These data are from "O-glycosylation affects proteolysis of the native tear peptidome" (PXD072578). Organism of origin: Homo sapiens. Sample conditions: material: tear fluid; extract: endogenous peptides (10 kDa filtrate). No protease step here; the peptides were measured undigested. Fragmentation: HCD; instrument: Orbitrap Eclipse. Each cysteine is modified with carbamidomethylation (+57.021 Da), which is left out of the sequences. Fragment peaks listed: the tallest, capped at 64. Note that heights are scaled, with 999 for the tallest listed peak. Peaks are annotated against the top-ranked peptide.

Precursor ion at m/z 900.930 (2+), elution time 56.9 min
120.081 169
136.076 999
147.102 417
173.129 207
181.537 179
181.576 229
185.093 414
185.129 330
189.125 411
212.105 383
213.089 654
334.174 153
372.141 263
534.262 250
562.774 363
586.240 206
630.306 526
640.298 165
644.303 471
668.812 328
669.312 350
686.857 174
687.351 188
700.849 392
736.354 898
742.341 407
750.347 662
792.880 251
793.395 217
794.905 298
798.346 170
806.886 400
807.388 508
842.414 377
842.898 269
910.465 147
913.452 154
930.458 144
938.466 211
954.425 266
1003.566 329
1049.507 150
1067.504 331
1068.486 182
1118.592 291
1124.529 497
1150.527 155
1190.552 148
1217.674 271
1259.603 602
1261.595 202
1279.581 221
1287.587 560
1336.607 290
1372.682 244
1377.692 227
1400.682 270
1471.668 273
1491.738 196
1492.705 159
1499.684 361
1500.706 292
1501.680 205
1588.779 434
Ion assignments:
189.125,y2
1003.566,y9
1118.592,y10
1217.674,y11
1377.692,y12
1491.738,y13
1588.779,y14
794.905,y14++
213.089,b2
954.425,b8
1150.527,b10
1279.581,b11
640.298,b11++
1336.607,b12
668.812,b12++
1499.684,b13
750.347,b13++
806.886,b14++
842.414,b15++
1261.595,b11-H2O
185.093,a2
586.240,PNCVD internal
742.341,PNCVDR internal
136.076,imm. Y
669.312,b12++ isotope
807.388,b14++ isotope
Shortlist: {"PDPNCVDRPVEGYLAV": "99%"}
PTMs: only the fixed ones
Elemental formula: C78H121N21O26S
Monoisotopic mass: 1799.8512 Da
Intensity explained: 46%
Bond coverage: 13 of 15
Protein: Lactotransferrin (LTF, P02788)
Species: Homo sapiens
Observed mass: 1799.845 Da